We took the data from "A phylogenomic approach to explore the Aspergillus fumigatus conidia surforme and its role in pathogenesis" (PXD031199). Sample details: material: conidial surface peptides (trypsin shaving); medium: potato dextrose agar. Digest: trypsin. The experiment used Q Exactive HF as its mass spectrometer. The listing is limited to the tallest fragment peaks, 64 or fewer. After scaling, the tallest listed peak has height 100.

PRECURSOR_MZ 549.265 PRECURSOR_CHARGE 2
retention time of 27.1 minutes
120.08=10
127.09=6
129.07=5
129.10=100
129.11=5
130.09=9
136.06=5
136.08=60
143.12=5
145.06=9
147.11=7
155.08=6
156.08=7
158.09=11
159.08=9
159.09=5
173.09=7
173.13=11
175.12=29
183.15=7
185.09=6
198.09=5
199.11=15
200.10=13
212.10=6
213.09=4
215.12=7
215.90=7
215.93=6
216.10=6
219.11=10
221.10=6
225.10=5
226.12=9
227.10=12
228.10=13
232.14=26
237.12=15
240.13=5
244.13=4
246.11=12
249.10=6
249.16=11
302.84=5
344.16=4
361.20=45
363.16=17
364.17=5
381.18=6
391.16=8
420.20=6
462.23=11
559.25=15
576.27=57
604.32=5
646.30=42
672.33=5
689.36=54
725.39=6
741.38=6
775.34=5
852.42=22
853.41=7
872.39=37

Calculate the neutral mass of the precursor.
1096.515 Da, where the mass equals 2 times (m/z − 1.00728).

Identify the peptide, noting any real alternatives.
SGTYINTEGR
Reliability: 0.99

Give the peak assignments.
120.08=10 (?)
127.09=6 (?)
129.07=5 (?)
129.10=100 (?)
129.11=5 (immonium R)
130.09=9 (?)
136.06=5 (?)
136.08=60 (immonium Y)
143.12=5 (?)
145.06=9 (b2)
147.11=7 (?)
155.08=6 (?)
156.08=7 (?)
158.09=11 (y1-NH3)
159.08=9 (?)
159.09=5 (?)
173.09=7 (?)
173.13=11 (?)
175.12=29 (y1)
183.15=7 (?)
185.09=6 (?)
198.09=5 (?)
199.11=15 (?)
200.10=13 (?)
212.10=6 (?)
213.09=4 (?)
215.12=7 (y2-NH3)
215.90=7 (?)
215.93=6 (?)
216.10=6 (?)
219.11=10 (?)
221.10=6 (?)
225.10=5 (?)
226.12=9 (?)
227.10=12 (?)
228.10=13 (b3-H2O)
232.14=26 (y2)
237.12=15 (?)
240.13=5 (?)
244.13=4 (?)
246.11=12 (b3)
249.10=6 (?)
249.16=11 (?)
302.84=5 (?)
344.16=4 (?)
361.20=45 (?)
363.16=17 (?)
364.17=5 (?)
381.18=6 (?)
391.16=8 (b4-H2O)
420.20=6 (?)
462.23=11 (y4)
559.25=15 (y5-NH3)
576.27=57 (y5)
604.32=5 (?)
646.30=42 (?)
672.33=5 (y6-NH3)
689.36=54 (y6)
725.39=6 (?)
741.38=6 (?)
775.34=5 (?)
852.42=22 (y7)
853.41=7 (?)
872.39=37 (?)